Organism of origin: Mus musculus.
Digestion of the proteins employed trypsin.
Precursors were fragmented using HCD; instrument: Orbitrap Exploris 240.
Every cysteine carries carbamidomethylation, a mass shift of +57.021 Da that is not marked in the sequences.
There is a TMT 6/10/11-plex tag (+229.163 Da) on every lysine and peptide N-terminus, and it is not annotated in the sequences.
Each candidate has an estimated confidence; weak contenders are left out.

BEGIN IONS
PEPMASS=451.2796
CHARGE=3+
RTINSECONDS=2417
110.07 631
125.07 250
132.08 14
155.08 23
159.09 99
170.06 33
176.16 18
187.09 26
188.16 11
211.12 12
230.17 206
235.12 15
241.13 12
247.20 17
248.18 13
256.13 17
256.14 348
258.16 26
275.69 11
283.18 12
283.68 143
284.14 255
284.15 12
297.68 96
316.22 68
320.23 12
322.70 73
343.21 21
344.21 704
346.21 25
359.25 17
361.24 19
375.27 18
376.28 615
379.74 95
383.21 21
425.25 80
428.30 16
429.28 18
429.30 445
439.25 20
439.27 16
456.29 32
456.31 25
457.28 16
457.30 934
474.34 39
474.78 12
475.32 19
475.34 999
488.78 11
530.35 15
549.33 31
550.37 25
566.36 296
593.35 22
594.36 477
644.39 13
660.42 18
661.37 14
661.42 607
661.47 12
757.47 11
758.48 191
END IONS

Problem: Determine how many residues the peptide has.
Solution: Peptide length = 7 residues.

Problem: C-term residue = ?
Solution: It is lysine (K).

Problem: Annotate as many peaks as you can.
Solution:
376.28 y1+ +K
475.34 y2+ +V
661.42 y3+ +W
758.48 y4+ +P
379.74 y4++
344.21 b1+ +N
457.30 b2+ +I
594.36 b3+ +H
297.68 b3++
346.21 b4++ +P
439.25 b5++ +W
488.78 b6++ +V
359.25 y1-NH3+
644.39 y3-NH3+
322.70 y3-NH3++
316.22 a1+
429.30 a2+
566.36 a3+
235.12 int(HP)
256.14 int(PW-CO)
284.14 int(PW)
383.21 int(PWV)
110.07 immonium H
159.09 immonium W
230.17 whole tag

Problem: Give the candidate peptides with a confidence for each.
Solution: NIHPWVK
Estimated probability: 99%

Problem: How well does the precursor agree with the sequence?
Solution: Error in ppm: -0.6 (calculated m/z 451.2799).

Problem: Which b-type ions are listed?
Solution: b1, b2, b3, b4, b5 and b6.